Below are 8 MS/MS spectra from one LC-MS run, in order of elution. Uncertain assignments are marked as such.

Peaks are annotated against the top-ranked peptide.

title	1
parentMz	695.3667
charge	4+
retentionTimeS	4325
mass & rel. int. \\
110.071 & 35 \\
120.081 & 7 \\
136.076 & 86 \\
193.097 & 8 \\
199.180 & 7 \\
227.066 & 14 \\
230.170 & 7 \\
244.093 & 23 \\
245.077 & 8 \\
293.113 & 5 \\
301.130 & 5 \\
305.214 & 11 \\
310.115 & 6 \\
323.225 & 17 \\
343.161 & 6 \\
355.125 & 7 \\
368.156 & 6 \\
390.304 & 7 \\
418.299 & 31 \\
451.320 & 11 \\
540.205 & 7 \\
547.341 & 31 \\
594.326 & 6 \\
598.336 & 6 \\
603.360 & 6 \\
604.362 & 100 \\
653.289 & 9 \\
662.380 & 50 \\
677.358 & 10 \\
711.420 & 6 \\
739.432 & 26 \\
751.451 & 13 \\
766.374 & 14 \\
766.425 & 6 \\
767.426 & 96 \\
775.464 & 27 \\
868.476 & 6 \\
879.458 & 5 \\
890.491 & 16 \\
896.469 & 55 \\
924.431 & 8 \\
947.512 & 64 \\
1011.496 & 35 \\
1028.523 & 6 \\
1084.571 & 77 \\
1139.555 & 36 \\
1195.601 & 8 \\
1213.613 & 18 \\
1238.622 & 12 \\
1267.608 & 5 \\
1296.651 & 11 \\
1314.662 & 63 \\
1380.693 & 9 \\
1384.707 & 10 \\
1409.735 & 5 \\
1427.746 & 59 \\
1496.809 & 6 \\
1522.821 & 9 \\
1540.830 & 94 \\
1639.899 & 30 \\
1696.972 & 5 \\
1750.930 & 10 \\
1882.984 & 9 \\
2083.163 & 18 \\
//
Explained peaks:
451.320  y1
662.380  y4
775.464  y5
890.491  y6
947.512  y7
1084.571  y8
1213.613  y9
1314.662  y10
1427.746  y11
1540.830  y12
1639.899  y13
1882.984  y15
418.299  b1
547.341  b2
604.362  b3
767.426  b4
896.469  b5
1011.496  b6
1139.555  b7
1238.622  b8
1195.601  y9-H2O
1296.651  y10-H2O
1409.735  y11-H2O
1522.821  y12-H2O
1750.930  y14-NH3
390.304  a1
739.432  a4
868.476  a5
227.066  int(ED-H2O)
244.093  int(DQ)
245.077  int(ED)
293.113  int(YE)
310.115  int(HGD)
343.161  int(DQV)
368.156  int(TEH)
110.071  imm. H
136.076  imm. Y
305.214  whole tag
Interpretation: [TMTpro]-IEGYEDQVLITEHGDLGN[Ammonia-loss]GK[TMTpro] (fair)

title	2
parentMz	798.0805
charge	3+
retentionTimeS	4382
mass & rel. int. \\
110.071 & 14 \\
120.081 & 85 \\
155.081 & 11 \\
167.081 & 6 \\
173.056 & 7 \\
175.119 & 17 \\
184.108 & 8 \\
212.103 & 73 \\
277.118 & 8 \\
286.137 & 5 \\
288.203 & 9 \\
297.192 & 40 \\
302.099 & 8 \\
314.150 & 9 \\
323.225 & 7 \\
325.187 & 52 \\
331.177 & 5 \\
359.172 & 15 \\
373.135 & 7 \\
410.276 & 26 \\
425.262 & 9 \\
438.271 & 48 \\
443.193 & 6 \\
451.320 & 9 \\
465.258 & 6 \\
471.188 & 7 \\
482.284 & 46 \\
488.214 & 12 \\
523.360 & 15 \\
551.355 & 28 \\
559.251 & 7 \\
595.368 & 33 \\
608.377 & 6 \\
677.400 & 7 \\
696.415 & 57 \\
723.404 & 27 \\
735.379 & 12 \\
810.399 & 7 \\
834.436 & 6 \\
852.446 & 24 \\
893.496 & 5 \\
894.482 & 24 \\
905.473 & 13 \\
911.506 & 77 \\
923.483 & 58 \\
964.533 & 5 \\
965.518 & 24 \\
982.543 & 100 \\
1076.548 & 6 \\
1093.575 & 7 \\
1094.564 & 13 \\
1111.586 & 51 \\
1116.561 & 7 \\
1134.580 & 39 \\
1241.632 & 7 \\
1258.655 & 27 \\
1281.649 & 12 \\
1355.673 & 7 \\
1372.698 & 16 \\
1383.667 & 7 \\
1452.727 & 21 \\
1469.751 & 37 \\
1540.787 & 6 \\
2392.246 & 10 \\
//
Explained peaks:
175.119  y1
288.203  y2
425.262  y3
482.284  y4
595.368  y5
696.415  y6
911.506  y8
982.543  y9
1111.586  y10
1258.655  y11
1372.698  y12
1469.751  y13
735.379  y13 2+
1540.787  y14
155.081  b2
212.103  b3
325.187  b4
438.271  b5
551.355  b6
608.377  b7
723.404  b8
852.446  b9
923.483  b10
1134.580  b12
1281.649  b13
465.258  y4-NH3
893.496  y8-H2O
894.482  y8-NH3
964.533  y9-H2O
965.518  y9-NH3
1093.575  y10-H2O
1094.564  y10-NH3
1241.632  y11-NH3
1355.673  y12-NH3
1452.727  y13-NH3
834.436  b9-H2O
905.473  b10-H2O
1116.561  b12-H2O
184.108  a3
297.192  a4
410.276  a5
523.360  a6
173.056  int(GD)
277.118  int(FE)
286.137  int(LGD)
302.099  int(GDE)
359.172  int(PNF)
373.135  int(GDEA)
488.214  int(PNFE)
559.251  int(PNFEA)
110.071  imm. H
120.081  imm. F
Interpretation: PGGLLLGDEAPNFEANTTIGHIR (firm)

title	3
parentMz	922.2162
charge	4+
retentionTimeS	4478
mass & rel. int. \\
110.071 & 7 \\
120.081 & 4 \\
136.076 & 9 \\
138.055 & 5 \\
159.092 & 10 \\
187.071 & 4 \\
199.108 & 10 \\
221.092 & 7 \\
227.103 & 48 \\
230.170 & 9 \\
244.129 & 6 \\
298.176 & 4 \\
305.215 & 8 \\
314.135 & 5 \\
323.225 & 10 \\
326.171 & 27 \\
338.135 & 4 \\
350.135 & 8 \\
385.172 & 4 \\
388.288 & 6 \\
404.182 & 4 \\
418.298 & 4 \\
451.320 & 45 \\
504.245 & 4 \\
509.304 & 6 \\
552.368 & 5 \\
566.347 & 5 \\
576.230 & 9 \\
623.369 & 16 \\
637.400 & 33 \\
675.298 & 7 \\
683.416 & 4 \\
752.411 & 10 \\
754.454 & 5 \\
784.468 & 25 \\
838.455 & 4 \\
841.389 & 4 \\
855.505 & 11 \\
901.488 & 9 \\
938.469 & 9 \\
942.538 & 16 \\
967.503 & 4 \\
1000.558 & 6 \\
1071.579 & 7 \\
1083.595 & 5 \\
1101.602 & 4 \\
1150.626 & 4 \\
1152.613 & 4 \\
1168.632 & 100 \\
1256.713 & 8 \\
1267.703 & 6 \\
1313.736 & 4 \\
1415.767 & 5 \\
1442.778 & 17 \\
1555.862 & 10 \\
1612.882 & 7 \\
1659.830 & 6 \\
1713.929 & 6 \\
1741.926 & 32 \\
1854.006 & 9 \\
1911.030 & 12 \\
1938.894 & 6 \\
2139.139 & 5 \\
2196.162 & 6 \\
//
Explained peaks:
451.320  y1
552.368  y2
838.455  y5
967.503  y6
418.298  b1
683.416  b3
754.454  b4
901.488  b5
1000.558  b6
1101.602  b7
1415.767  b10
1659.830  b12
1083.595  b7-H2O
110.071  imm. H
159.092  imm. W
305.215  whole tag
Interpretation: [TMTpro]-IHQAM[Oxidation]VTSLNEDNESVTVEWIENGDTK[TMTpro] with an M+2 precursor (good)

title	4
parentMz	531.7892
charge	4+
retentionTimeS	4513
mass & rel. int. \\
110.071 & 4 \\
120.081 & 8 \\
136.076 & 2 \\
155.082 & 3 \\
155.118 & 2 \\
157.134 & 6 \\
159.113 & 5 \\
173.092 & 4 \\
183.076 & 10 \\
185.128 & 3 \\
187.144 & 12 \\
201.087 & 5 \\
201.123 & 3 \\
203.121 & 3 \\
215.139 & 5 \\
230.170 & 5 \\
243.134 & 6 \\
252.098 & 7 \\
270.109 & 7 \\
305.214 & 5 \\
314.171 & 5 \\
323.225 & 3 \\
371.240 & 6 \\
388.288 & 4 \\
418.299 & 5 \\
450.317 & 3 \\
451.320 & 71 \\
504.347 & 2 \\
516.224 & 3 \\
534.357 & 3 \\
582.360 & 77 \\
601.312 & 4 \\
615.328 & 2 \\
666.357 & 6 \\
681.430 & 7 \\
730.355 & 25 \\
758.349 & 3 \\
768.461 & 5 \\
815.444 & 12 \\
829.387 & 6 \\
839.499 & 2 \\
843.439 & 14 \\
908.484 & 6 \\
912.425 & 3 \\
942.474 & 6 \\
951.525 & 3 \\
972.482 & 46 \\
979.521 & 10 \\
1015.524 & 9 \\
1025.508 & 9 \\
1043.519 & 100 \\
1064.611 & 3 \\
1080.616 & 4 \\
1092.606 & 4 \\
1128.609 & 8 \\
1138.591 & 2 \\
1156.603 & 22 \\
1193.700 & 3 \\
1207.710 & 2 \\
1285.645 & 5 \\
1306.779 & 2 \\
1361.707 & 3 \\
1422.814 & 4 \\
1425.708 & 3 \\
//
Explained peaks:
451.320  y1
582.360  y2
681.430  y3
768.461  y4
839.499  y5
215.139  b2
371.240  b3
615.328  b5
730.355  b6
843.439  b7
972.482  b8
1043.519  b9
1156.603  b10
1285.645  b11
666.357  b6-CH4SO
908.484  b8-CH4SO
979.521  b9-CH4SO
1025.508  b9-H2O
1092.606  b10-CH4SO
1138.591  b10-H2O
1425.708  b13-H2O
187.144  a2
815.444  a7
1015.524  a9
1128.609  a10
157.134  int(AI-CO)
173.092  int(EA-CO)
183.076  int(EA-H2O)
185.128  int(AI)
201.087  int(EA)
243.134  int(IE)
314.171  int(IEA)
516.224  int(RPM[Oxidation]D)
305.214  whole tag
Interpretation: TIRPM[Oxidation]DIEAIEASVMK[TMTpro] (good); TIRP[Oxidation]MDIEAIEASVMK[TMTpro] (speculative)
Too few site-determining ions to place the modification firmly.

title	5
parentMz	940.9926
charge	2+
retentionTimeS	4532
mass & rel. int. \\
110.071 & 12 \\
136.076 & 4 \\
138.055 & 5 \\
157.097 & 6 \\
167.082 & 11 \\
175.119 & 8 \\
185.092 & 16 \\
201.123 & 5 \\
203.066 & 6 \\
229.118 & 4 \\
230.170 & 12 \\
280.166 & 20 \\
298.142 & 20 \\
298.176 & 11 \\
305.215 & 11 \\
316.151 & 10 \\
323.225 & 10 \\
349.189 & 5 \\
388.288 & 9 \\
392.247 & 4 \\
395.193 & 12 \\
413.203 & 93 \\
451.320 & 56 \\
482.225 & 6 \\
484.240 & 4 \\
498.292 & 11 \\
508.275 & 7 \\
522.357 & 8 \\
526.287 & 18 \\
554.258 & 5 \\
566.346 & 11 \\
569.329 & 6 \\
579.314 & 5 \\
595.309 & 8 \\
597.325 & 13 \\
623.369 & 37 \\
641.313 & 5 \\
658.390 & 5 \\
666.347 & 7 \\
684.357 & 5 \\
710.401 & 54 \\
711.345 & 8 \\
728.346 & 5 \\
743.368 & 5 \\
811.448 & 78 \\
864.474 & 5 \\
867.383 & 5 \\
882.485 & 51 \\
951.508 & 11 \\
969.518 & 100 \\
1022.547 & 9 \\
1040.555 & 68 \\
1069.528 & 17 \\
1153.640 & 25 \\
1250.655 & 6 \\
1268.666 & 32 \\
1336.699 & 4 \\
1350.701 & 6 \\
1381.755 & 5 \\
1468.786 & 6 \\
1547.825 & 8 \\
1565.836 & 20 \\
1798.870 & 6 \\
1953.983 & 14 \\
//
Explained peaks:
451.320  y1
566.346  y2
623.369  y3
710.401  y4
811.448  y5
882.485  y6
969.518  y7
1040.555  y8
1153.640  y9
1268.666  y10
1381.755  y11
1468.786  y12
1565.836  y13
203.066  b2
316.151  b3
413.203  b4
728.346  b7
864.474  y6-H2O
951.508  y7-H2O
1022.547  y8-H2O
1250.655  y10-H2O
1547.825  y13-H2O
298.142  b3-H2O
395.193  b4-H2O
482.225  b5-H2O
595.309  b6-H2O
157.097  int(PS-CO)
167.082  int(PS-H2O)
185.092  int(PS)
201.123  int(SL)
229.118  int(LD)
280.166  int(SLP-H2O)
298.176  int(SLP)
526.287  int(PSLDL)
597.325  int(PSLDLA)
305.215  whole tag
Interpretation: DSLPSLDLASATSGDK[TMTpro] (firm)

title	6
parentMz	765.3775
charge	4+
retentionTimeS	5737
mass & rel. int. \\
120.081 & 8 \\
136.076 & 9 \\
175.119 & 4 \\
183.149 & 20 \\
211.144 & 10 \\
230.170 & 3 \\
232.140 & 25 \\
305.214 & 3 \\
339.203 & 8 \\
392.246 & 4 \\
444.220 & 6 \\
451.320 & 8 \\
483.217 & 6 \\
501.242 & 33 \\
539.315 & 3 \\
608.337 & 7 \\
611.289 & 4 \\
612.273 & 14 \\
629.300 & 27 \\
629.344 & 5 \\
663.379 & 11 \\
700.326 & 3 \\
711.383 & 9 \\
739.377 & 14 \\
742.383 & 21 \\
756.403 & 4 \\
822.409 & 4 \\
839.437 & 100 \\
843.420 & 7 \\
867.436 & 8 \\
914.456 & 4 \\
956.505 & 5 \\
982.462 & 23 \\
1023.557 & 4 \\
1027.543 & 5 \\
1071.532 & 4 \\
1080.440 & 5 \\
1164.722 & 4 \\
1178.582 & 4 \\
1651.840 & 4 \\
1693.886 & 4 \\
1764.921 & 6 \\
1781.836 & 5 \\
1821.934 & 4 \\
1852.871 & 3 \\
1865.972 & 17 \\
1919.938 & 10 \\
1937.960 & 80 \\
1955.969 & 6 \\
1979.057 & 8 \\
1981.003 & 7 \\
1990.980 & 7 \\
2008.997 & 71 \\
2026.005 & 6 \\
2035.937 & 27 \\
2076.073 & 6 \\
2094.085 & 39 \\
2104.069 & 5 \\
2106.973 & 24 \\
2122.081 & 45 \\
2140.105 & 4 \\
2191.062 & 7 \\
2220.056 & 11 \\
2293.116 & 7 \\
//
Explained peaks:
175.119  y1
232.140  y2
444.220  y4
501.242  y5
629.300  y6
742.383  y7
839.437  y8
1023.557  y10
1651.840  y15
1764.921  y16
1865.972  y17
1979.057  y18
2094.085  y19
392.246  b1
539.315  b2
1080.440  b6
2035.937  b14
2106.973  b15
2220.056  b16
611.289  y6-H2O
612.273  y6-NH3
822.409  y8-NH3
2076.073  y19-H2O
608.337  b3-H3PO4
739.377  b4-H3PO4
867.436  b5-H3PO4
982.462  b6-H3PO4
1693.886  b12-H3PO4
1937.960  b14-H3PO4
2008.997  b15-H3PO4
2122.081  b16-H3PO4
183.149  int(LP-CO)
211.144  int(LP)
339.203  int(PLQ)
120.081  imm. F
305.214  whole tag
Interpretation: [TMTpro]-SFS[Phospho]MQDLTLIRDEDALPLQGPDGR (firm)

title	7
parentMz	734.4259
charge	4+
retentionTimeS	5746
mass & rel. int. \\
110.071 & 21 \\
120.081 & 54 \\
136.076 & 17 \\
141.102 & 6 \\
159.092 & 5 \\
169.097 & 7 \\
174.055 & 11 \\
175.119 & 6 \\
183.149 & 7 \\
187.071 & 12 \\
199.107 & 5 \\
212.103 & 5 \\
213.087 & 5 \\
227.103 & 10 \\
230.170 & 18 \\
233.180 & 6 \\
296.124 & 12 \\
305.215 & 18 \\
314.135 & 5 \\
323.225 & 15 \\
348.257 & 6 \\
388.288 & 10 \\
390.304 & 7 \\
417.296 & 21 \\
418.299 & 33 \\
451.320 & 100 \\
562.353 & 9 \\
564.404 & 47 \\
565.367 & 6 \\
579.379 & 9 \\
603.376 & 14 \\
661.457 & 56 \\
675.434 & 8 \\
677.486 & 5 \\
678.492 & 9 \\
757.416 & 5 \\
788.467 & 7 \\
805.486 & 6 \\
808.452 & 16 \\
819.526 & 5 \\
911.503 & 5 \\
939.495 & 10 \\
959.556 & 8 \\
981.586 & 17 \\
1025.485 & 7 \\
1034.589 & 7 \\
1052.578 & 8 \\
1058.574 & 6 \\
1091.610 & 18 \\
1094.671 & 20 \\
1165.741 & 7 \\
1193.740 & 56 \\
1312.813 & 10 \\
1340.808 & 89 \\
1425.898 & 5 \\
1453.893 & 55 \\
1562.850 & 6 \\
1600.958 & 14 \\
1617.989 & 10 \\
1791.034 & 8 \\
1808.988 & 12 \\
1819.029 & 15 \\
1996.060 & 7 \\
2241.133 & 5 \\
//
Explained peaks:
451.320  y1
564.404  y2
661.457  y3
819.526  y5
981.586  b3
1094.671  b4
1193.740  b5
1340.808  b6
1453.893  b7
1600.958  b8
1819.029  b9
1165.741  a5
1312.813  a6
1425.898  a7
1791.034  a9
141.102  int(AP-CO)
169.097  int(AP)
199.107  int(PE-CO)
227.103  int(PE)
296.124  int(PES-H2O)
314.135  int(PES)
120.081  imm. F
159.092  imm. W
305.215  whole tag
Interpretation: [TMTpro]-K[TMTpro]EDLVFIFW[Dioxidation]APESAPLK[TMTpro] (good)

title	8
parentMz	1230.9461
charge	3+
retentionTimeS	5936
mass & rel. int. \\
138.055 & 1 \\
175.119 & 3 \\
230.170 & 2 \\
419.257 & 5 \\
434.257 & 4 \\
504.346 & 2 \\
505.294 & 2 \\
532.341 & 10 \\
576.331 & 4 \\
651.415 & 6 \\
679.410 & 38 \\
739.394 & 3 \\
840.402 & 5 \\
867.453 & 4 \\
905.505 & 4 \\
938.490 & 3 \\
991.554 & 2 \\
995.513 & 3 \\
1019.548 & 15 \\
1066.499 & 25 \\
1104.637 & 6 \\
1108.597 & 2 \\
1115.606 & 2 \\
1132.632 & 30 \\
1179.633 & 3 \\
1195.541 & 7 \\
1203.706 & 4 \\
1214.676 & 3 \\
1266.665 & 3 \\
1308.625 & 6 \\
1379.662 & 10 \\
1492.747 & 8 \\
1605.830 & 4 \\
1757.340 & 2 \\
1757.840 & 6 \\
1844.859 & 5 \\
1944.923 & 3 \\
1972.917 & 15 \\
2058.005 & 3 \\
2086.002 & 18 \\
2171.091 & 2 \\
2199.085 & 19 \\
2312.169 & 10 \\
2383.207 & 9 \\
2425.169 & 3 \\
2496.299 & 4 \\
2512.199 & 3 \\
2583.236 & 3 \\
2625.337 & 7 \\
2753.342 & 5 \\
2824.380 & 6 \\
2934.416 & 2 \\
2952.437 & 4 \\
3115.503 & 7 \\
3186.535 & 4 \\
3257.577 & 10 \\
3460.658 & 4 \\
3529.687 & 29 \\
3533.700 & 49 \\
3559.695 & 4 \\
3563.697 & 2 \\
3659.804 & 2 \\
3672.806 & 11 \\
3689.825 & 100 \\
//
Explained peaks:
175.119  y1
840.402  y7
1066.499  y9
1195.541  y10
1308.625  y11
1379.662  y12
1492.747  y13
1605.830  y14
2425.169  y21
2512.199  y22
2583.236  y23
2753.342  y25
2824.380  y26
2952.437  y27
3115.503  y28
3186.535  y29
3257.577  y30
434.257  b1
505.294  b2
576.331  b3
739.394  b4
867.453  b5
938.490  b6
995.513  b7
1108.597  b8
1179.633  b9
1266.665  b10
1844.859  b15
1972.917  b16
2086.002  b17
2199.085  b18
2312.169  b19
2383.207  b20
2496.299  b21
2625.337  b22
2934.416  y27-H2O
1944.923  a16
2058.005  a17
2171.091  a18
Interpretation: [TMTpro]-EAAYQAGLASPENSEQLIIALEPEAASIYC[Carbamidomethyl]R plus a sodium ion in place of a proton (+21.982 Da), site not determined (good)

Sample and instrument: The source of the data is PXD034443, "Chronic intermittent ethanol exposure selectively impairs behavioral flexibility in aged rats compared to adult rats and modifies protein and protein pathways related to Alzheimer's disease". Origin (species): Rattus norvegicus. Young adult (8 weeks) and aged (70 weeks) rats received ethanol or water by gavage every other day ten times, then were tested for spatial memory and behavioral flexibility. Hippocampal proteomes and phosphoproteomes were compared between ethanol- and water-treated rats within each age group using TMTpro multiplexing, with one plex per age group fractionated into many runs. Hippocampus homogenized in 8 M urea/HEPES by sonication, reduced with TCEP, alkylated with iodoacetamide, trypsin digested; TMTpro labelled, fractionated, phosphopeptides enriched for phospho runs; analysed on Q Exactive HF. Sample details: material: hippocampus; time: young adult (8 weeks old at start); tmt mix: ethanol gavage and water gavage rats; fraction: 16. The protease used was trypsin. Acquisition was done on Q Exactive HF.